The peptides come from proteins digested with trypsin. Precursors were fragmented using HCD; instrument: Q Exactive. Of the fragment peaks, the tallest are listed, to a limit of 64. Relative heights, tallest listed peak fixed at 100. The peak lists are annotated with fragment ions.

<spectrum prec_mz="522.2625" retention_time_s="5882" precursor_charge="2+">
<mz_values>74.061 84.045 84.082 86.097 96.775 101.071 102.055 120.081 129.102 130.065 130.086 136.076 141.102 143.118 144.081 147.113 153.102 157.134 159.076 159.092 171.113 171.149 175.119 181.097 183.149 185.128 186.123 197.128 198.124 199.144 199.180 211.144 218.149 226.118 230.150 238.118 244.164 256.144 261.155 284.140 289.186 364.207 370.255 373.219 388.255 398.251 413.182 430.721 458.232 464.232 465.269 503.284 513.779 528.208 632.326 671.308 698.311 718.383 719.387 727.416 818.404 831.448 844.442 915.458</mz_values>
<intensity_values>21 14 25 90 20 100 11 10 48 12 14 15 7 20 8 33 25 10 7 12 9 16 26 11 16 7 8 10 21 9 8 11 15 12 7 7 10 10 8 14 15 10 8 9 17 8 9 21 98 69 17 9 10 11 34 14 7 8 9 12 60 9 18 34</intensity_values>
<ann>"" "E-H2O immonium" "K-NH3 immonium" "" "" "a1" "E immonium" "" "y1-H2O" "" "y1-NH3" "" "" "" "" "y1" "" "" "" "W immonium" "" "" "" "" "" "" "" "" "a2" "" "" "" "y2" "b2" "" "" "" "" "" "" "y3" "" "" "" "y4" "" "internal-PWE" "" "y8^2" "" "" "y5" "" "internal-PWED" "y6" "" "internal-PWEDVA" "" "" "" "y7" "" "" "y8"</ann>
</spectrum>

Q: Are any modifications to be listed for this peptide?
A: Yes - carbamidomethylation on the N-terminus.

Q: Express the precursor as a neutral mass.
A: Neutral mass = 2 × (m/z − 1.00728) = 1042.510 Da.

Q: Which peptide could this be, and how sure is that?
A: {"[Carbamidomethyl]-APWEDVAAK": "85%"}

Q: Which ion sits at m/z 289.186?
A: Ion y3 is the peak at m/z 289.186: the last 3 residues (AAK), charge 1+.

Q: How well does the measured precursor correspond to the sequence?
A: m/z (calc) = 522.2615; error = +2.0 ppm.